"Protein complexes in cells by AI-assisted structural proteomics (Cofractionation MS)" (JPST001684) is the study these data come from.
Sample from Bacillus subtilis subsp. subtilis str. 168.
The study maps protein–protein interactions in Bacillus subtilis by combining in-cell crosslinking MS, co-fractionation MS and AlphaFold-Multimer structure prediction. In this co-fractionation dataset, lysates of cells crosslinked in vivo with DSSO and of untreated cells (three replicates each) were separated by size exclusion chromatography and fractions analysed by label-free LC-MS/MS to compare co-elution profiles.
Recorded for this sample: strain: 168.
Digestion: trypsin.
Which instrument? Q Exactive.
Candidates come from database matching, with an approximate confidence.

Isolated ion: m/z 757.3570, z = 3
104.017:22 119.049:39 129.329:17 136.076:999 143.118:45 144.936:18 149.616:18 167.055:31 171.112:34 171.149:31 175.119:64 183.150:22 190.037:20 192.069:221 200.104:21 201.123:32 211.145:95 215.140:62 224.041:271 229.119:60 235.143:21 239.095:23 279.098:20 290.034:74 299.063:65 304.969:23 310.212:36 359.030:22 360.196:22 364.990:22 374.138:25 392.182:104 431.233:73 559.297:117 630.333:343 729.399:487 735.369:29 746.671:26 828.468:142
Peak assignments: 136.076 (imm. Y), 143.118 (internal VA-CO), 171.112 (internal VA), 175.119 (y1), 200.104 (internal AQ), 201.123 (a2), 215.140 (internal LT), 229.119 (b2), 279.098 (internal DY), 360.196 (y3), 392.182 (b3), 431.233 (y4), 559.297 (y5), 630.333 (y6), 729.399 (y7), 828.468 (y8)
Ranking:
  IDYLTADEEDNYVVAQANAR [90%]
Mods: none
Molecular formula: C97H148N26O37
Mass error: -0.3 ppm
Cleavages seen: 9 of 19
From protein: DNA-directed RNA polymerase subunit beta (rpoB, P37870)
Residues: 561-580
Observed mass: 2269.049 Da
Order not fixed by the main ion series: I1-D2, L4-Y12, N18-A19